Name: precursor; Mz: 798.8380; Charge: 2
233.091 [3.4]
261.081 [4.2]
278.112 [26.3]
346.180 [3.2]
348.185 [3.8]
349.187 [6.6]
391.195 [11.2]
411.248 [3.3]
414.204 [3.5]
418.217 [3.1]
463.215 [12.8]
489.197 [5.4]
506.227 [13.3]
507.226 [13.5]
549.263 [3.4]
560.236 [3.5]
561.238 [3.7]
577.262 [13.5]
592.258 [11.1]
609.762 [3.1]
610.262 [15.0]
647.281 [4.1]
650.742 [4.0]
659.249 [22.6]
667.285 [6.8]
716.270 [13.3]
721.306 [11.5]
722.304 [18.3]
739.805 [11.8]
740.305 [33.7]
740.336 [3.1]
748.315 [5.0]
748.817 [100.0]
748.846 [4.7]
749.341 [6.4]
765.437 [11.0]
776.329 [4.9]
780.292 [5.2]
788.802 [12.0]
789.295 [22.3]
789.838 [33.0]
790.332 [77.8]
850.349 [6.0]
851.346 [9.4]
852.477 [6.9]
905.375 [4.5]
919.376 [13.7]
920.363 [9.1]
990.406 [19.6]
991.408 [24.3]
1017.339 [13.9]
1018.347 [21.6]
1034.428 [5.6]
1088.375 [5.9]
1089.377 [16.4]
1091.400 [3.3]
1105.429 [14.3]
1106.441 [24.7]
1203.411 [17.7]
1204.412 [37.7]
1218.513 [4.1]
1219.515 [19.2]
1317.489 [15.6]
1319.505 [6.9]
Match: QEY(+79.97)DESGPSIVHR [0.85]
Mods: phosphorylation on Y3
Elemental formula: C64H98N19O27P
Order not fixed by the main ion series: Q1-E5, G7-I10, V11-R13
Fragment ions: 411.248 [y3]; 418.217 [y8-17^2+]; 765.437 [y7]; 789.838 [p-18^2+]; 790.332 [p-17^2+]; 852.477 [y8]

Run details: The biological material was derived from Homo sapiens. Peptides were generated by digestion with trypsin.